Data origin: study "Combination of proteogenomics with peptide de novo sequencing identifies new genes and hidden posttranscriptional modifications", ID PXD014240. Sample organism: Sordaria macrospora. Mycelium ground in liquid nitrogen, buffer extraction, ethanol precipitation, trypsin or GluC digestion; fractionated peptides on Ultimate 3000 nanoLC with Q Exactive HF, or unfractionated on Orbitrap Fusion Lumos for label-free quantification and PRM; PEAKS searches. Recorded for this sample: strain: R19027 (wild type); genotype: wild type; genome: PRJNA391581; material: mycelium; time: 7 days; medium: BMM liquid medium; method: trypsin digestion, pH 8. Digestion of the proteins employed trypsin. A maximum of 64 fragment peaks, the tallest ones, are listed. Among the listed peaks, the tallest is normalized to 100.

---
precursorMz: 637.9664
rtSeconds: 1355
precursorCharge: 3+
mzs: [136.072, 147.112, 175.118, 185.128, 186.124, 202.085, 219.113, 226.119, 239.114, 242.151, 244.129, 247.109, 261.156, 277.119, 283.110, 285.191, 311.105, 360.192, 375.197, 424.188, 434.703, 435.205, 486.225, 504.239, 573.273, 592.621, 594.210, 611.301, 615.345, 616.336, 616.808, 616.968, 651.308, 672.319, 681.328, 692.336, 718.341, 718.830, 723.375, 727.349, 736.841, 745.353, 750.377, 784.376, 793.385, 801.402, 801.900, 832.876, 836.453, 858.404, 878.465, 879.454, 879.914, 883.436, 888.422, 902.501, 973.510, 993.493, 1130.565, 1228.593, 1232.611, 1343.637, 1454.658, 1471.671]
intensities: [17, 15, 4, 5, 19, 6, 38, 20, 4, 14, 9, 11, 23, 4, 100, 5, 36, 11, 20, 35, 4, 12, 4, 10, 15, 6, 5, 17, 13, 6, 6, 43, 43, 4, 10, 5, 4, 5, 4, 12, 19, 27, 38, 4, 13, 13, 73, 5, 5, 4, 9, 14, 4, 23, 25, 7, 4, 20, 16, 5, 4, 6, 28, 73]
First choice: M(+15.99)YLQETHDKVFENNK (confident, 99%)
Theoretical neutral mass: 1910.8833 Da; Bond coverage: 11 of 14; Source protein: Carbonic anhydrase (cas2, C1L336); Location: 71-85; Precursor neutral mass: 1910.877 Da; Cleavage: one end was not made by the enzyme
Labelled peaks:
a2+	283.110
y12-NH3+	1471.671
y5+	651.308
y6+	750.377
b2+	311.105
b3+	424.188
y2+	261.156
y3+	375.197
y8+	993.493
y9+	1130.565
y1+	147.112
internal LQ	242.151
y13++	801.402
b3-CH4SO+	360.192
b2-CH4SO+	247.109
y4+	504.239
y7+	878.465
y2-NH3+	244.129
y11-NH3++	672.319
b6-CH4SO+	718.341
internal TH	239.114
y4-H2O+	486.225
internal FE	277.119